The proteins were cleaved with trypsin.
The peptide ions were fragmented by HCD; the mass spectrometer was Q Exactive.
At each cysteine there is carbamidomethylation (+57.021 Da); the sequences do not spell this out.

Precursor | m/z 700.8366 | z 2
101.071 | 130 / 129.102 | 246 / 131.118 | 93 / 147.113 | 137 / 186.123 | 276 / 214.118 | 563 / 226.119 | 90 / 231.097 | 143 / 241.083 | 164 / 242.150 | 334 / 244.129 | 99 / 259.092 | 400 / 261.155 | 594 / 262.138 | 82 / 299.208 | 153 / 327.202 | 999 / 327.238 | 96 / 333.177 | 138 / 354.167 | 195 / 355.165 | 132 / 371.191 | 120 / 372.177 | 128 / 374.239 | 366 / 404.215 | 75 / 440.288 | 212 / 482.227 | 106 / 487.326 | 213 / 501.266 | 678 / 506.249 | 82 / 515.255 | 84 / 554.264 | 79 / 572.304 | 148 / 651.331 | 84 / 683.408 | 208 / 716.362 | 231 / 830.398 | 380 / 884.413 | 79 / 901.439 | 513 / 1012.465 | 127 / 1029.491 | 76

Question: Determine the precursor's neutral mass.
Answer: 1399.659 Da, calculated as (m/z − 1.00728) × 2.

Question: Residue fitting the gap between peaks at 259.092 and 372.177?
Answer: The residue mass of leucine or isoleucine (L/I) is 113.084, which matches the gap of 113.085.

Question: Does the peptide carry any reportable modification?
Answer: No modifications to list.

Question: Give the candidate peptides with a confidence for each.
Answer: EELQANGSAPAADK (prob. 0.99)

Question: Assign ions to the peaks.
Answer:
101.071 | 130 [imm(Q)] / 129.102 | 246 [y1-H2O+] / 131.118 | 93 [unassigned] / 147.113 | 137 [y1+] / 186.123 | 276 [unassigned] / 214.118 | 563 [unassigned] / 226.119 | 90 [unassigned] / 231.097 | 143 [a2+] / 241.083 | 164 [b2-H2O+] / 242.150 | 334 [LQ internal] / 244.129 | 99 [y2-H2O+] / 259.092 | 400 [b2+] / 261.155 | 594 [unassigned] / 262.138 | 82 [y2+] / 299.208 | 153 [unassigned] / 327.202 | 999 [unassigned] / 327.238 | 96 [unassigned] / 333.177 | 138 [y3+] / 354.167 | 195 [b3-H2O+] / 355.165 | 132 [unassigned] / 371.191 | 120 [ELQ internal] / 372.177 | 128 [b3+] / 374.239 | 366 [unassigned] / 404.215 | 75 [y4+] / 440.288 | 212 [unassigned] / 482.227 | 106 [b4-H2O+] / 487.326 | 213 [unassigned] / 501.266 | 678 [y5+] / 506.249 | 82 [y11-H2O++] / 515.255 | 84 [y11++] / 554.264 | 79 [unassigned] / 572.304 | 148 [y6+] / 651.331 | 84 [unassigned] / 683.408 | 208 [unassigned] / 716.362 | 231 [y8+] / 830.398 | 380 [y9+] / 884.413 | 79 [y10-NH3+] / 901.439 | 513 [y10+] / 1012.465 | 127 [y11-NH3+] / 1029.491 | 76 [y11+]

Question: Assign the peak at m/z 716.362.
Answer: The m/z 716.362 peak is y8+, meaning the last 8 residues (GSAPAADK), charge 1+.

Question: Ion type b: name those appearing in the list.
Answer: b2 and b3.

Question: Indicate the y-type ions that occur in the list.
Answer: y1, y2, y3, y4, y5, y6, y8, y9, y10 and y11.